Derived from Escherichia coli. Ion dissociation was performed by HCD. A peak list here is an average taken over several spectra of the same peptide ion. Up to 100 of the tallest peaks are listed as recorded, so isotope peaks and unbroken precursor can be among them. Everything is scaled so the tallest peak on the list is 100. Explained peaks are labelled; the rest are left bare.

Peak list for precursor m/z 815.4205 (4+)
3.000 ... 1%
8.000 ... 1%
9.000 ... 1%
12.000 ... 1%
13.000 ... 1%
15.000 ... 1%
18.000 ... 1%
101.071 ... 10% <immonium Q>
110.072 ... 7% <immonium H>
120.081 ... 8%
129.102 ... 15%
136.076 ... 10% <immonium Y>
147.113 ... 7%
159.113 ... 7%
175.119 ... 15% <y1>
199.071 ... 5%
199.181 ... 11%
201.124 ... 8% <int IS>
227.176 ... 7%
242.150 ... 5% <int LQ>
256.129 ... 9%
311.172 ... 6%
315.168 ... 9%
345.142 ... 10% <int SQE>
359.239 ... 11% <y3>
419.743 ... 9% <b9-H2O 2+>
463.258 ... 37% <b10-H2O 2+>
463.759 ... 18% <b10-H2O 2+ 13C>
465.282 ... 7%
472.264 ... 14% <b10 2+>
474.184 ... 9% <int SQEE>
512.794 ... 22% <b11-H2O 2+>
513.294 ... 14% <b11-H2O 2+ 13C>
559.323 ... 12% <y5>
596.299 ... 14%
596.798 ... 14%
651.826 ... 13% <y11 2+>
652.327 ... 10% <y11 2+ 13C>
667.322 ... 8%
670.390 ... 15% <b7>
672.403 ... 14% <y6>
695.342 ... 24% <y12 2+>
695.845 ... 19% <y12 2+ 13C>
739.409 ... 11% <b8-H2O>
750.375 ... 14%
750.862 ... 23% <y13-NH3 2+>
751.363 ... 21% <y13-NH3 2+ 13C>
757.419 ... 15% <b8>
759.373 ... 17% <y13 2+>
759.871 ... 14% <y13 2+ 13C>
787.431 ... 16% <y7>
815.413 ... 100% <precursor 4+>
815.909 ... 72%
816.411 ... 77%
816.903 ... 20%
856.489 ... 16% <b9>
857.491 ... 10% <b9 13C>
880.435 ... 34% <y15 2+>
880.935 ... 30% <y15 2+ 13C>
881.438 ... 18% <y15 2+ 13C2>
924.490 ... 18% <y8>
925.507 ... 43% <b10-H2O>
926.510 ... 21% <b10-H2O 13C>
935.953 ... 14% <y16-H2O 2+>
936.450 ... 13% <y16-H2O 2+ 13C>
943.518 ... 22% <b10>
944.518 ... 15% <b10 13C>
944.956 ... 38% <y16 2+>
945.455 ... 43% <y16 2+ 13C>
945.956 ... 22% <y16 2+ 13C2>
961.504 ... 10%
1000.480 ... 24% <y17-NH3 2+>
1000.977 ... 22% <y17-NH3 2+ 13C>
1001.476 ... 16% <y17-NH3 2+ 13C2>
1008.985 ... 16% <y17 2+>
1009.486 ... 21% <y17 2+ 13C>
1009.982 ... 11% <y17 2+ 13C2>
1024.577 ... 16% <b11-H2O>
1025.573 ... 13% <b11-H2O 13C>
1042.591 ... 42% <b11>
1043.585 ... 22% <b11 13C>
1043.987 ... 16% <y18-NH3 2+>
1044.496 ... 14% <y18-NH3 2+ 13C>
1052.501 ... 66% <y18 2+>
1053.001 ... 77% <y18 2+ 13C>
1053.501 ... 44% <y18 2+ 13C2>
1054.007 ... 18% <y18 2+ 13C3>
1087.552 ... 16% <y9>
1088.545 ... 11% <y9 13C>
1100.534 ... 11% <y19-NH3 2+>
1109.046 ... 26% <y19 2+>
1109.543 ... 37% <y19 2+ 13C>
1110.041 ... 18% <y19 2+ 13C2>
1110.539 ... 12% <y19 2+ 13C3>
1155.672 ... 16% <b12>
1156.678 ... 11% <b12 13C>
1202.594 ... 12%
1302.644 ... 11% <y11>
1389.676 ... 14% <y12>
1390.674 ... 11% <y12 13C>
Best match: KLTNAAASVSVISQEELQSSQYHDLAEALR, very high
PTMs: none
Chemical formula: C139H228N40O50
Intensity explained: 82%
Cleavages seen: 19 of 29
Order taken from the database: K1-A7, E16-L17, S20-Q21, A26-E27, A28-L29